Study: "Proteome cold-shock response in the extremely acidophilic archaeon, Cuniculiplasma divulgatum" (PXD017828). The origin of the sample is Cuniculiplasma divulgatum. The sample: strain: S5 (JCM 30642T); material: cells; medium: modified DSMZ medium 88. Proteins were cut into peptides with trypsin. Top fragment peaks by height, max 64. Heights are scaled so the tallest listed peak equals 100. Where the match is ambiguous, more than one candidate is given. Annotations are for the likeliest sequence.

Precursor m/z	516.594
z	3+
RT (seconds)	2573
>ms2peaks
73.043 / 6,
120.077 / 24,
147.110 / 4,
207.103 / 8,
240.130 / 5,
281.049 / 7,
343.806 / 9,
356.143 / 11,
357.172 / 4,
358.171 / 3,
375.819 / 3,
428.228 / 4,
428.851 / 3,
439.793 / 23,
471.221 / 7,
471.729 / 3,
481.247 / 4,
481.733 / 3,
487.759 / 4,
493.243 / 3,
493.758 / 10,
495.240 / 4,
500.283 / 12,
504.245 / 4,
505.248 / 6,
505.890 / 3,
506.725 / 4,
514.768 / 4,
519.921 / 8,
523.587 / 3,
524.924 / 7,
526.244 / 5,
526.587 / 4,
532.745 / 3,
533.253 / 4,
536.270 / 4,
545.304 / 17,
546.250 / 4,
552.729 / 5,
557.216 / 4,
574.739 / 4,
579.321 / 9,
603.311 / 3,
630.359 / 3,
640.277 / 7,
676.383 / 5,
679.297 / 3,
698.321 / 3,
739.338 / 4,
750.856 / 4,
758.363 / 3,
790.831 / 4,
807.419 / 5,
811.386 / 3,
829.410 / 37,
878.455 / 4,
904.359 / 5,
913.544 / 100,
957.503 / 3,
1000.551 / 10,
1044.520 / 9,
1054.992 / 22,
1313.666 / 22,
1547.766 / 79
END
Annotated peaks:
  1547.766 precursor
  829.410 y7
  1313.666 y11
  603.311 y5
  811.386 y7-H2O
  957.503 y8
  358.171 y3-NH3
Potential peptides:
  FSNLEKPEEVAER (highly likely)
Modified residues: none
Calculated mass: 1546.7627 Da
Explained intensity: 25%
Bond coverage: 4 of 12
Protein: Uncharacterized protein (CPM_1695, A0A1N5W9T0)
Protein positions: 10-22
Protein's organism: Cuniculiplasma divulgatum
Observed mass: 1546.760 Da